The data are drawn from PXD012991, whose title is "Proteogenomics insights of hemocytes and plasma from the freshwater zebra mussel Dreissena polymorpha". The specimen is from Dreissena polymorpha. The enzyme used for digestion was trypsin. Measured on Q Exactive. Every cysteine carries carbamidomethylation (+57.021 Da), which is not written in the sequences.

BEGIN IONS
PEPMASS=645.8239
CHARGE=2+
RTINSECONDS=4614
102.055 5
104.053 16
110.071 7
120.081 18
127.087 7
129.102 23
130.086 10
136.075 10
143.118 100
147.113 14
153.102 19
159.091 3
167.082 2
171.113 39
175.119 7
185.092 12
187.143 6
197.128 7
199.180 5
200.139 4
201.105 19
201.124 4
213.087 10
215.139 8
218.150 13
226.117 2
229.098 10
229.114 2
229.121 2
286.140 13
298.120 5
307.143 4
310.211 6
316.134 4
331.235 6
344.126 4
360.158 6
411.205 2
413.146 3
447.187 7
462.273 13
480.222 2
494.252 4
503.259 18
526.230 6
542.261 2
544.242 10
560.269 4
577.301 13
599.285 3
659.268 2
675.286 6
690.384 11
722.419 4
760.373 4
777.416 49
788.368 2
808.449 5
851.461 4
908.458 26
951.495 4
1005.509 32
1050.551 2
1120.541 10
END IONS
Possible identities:
- GIDPMSLDMLAK - very high
Modified residues: none; Calculated monoisotopic mass: 1289.6359 Da; Precursor error: -2.1 ppm; Backbone bonds with an ion: 10 of 11; Protein's organism: Dreissena polymorpha; Neutral mass: 1289.633 Da; Order taken from the database: G1-I2
Fragment matches: Imm-M 104.053, y1-H2O 129.102, y1-NH3 130.086, a2 143.118, y1 147.113, b2-H2O 153.102, b2 171.113, internal-DP-CO 185.092, y2-H2O 200.139, y2-NH3 201.124, internal-DP 213.087, y2 218.150, b3 286.140, internal-PMS-H2O 298.120, internal-PMS 316.134, y3 331.235, internal-DPM 344.126, internal-LDM 360.158, internal-MSLD 447.187, y4 462.273, y9-H2O++ 494.252, y9++ 503.259, internal-PMSLD 544.242, y5-NH3 560.269, y5 577.301, internal-PMSLDM 675.286, y6 690.384, y7 777.416, y8 908.458, y9 1005.509, y10 1120.541